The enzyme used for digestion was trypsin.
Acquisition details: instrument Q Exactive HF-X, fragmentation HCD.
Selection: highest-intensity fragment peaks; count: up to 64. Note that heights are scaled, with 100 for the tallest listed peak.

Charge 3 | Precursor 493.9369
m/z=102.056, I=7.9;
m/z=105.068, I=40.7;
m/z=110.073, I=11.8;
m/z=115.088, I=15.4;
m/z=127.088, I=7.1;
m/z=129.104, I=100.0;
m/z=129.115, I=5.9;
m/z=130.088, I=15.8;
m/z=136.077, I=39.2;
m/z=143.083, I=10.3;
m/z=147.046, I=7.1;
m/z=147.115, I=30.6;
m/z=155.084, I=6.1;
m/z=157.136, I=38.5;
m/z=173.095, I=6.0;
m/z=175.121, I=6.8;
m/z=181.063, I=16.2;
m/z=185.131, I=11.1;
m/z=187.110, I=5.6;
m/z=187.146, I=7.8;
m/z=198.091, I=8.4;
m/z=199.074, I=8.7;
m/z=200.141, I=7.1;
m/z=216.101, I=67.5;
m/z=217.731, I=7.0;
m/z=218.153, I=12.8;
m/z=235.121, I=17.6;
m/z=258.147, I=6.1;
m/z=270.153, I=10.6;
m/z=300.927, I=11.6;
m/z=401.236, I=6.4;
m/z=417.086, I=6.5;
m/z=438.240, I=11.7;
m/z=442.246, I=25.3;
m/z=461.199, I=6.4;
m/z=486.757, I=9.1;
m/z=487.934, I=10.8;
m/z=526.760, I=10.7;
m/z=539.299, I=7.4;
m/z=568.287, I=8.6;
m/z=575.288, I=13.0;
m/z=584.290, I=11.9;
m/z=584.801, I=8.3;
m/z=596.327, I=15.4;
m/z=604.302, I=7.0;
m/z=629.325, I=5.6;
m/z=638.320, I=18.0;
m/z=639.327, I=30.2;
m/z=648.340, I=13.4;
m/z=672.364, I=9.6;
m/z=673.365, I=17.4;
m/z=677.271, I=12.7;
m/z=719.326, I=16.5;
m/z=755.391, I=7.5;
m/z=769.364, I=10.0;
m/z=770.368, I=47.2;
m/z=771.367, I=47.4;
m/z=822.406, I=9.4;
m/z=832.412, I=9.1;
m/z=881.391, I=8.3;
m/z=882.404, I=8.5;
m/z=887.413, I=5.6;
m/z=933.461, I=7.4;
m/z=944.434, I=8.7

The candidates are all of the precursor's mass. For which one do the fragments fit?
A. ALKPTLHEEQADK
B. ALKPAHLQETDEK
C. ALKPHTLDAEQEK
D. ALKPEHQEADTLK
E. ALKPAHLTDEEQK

C fits best.

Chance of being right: 99%
Assigned peaks:
* 147.12 = y1
* 604.30 = y5
* 719.33 = y6
* 832.41 = y7
* 933.46 = y8
* 584.29 = y10++
* 648.34 = y11++
* 185.13 = b2
* 129.10 = y1-H2O
* 130.09 = y1-NH3
* 258.15 = y2-H2O
* 526.76 = y9-H2O++
* 575.29 = y10-H2O++
* 639.33 = y11-H2O++
* 157.14 = a2
* 487.93 = p-H2O+++
* 102.06 = imm(E)
* 110.07 = imm(H)